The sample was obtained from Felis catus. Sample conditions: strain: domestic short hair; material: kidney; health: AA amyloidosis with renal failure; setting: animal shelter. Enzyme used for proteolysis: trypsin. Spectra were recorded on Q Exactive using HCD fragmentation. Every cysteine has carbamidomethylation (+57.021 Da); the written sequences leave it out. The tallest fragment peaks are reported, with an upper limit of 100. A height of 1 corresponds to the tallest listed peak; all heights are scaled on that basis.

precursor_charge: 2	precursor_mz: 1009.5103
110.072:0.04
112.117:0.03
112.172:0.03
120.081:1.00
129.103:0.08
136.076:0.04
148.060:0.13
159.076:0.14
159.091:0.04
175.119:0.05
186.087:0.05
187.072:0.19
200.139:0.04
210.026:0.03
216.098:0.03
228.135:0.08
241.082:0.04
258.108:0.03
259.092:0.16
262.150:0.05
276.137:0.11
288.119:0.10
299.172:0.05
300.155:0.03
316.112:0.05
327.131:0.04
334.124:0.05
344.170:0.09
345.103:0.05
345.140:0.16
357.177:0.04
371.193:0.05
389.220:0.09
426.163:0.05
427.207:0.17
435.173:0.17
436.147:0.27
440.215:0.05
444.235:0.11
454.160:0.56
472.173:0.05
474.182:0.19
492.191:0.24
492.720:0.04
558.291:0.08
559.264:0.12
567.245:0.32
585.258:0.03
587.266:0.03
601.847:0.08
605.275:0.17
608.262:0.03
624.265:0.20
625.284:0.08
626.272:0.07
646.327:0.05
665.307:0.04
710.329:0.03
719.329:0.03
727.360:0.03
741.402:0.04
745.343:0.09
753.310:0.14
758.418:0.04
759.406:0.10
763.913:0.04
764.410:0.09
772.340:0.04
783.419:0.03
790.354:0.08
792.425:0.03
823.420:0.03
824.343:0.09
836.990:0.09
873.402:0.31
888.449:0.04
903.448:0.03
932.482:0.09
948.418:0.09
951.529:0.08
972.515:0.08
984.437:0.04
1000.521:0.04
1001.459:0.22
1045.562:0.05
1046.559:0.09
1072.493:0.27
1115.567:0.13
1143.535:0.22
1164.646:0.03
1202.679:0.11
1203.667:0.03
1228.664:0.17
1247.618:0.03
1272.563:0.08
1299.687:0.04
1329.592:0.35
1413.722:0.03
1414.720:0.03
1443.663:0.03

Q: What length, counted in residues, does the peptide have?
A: Residue count: 18.

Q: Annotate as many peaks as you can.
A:
y1 148.060
y3 334.124
y4 435.173
y5 492.191
y6 605.275
y7 719.329
y8 790.354
y9 903.448
b2 276.137
b3 389.220
b5 646.327
b6 759.406
b7 888.449
b9 1115.567
b9^2 558.291
b10 1228.664
b11 1299.687
b12 1413.722
b13^2 763.913
b14^2 792.425
y2-18 259.092
y3-18 316.112
y5-18 474.182
y6-18 587.266
y8-18 772.340
b6-18 741.402
b14-18^2 783.419
p-18^2 1000.521
int GTG 216.098
int TGE 288.119
int IAN 299.172
int GTGE 345.140
int LEN 357.177
int LQE 371.193
b12 isotope 1414.720

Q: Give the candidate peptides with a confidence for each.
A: {"M(ox)KLQELENLIANLGTGEE": "secure, 99%"}

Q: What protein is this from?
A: Laminin subunit gamma 1 (LAMC1, A0ABI7WDT1), residues 1013 to 1030.

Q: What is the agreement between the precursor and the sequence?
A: theoretical_mz=1009.5092; error=+1.1 ppm.

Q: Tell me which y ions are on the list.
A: y1, y3, y4, y5, y6, y7, y8 and y9.